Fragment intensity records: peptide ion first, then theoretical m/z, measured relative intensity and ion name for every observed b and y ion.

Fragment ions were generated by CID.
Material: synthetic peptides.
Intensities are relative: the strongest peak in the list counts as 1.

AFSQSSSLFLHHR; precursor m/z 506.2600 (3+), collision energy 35
649.834/1.00 (y11²⁺)|219.113/0.15 (b2)|606.318/0.10 (y10²⁺)|542.288/0.09 (y9²⁺)
498.772/0.05 (y8²⁺)|723.368/0.04 (y12²⁺)|449.237/0.04 (y3)|306.145/0.02 (b3)
709.389/0.02 (y5)|312.178/0.01 (y2)|175.119/0.01 (y1)|608.267/0.01 (b6)
455.256/0.01 (y7²⁺)|521.235/0.01 (b5)|671.831/0.01 (b12²⁺)|355.198/0.01 (y5²⁺)
562.321/0.01 (y4)|695.299/0.01 (b7)|225.122/0.01 (y3²⁺)|955.452/0.01 (b9)
808.384/0.01 (b8)|603.301/0.01 (b11²⁺)|996.537/0.01 (y8)|909.505/0.01 (y7)
822.473/0.01 (y6)

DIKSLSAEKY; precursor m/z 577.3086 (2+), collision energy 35
797.404/1.00 (y7)|844.441/0.41 (b8)|925.499/0.31 (y8)|597.288/0.28 (y5)
710.372/0.27 (y6)|310.176/0.21 (y2)|972.536/0.19 (b9)|557.329/0.12 (b5)
444.245/0.10 (b4)|715.398/0.08 (b7)|644.361/0.07 (b6)|182.081/0.07 (y1)
439.219/0.07 (y3)|357.213/0.05 (b3)|229.118/0.03 (b2)|422.724/0.01 (b8²⁺)
399.206/0.01 (y7²⁺)|279.168/0.01 (b5²⁺)|358.203/0.01 (b7²⁺)|322.684/0.01 (b6²⁺)
510.256/0.01 (y4)|355.690/0.01 (y6²⁺)|299.148/0.01 (y5²⁺)|1038.583/0.01 (y9)

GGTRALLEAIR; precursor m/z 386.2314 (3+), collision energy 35
488.283/1.00 (y4)|359.240/0.58 (y3)|335.206/0.46 (b7²⁺)|301.187/0.39 (y5²⁺)
399.727/0.34 (b8²⁺)|556.320/0.26 (b6)|601.367/0.26 (y5)|278.664/0.21 (b6²⁺)
435.246/0.17 (b9²⁺)|288.203/0.16 (y2)|175.119/0.16 (y1)|669.404/0.14 (b7)
244.645/0.09 (y4²⁺)|372.199/0.08 (b4)|521.822/0.08 (y9²⁺)|471.298/0.04 (y8²⁺)
357.729/0.03 (y6²⁺)|443.236/0.03 (b5)|491.788/0.02 (b10²⁺)|180.124/0.01 (y3²⁺)
798.447/0.01 (b8)|186.603/0.01 (b4²⁺)|216.098/0.01 (b3)|869.484/0.01 (b9)
222.122/0.01 (b5²⁺)|115.050/0.01 (b2)|393.248/0.01 (y7²⁺)|714.451/0.01 (y6)
785.488/0.01 (y7)|941.589/0.01 (y8)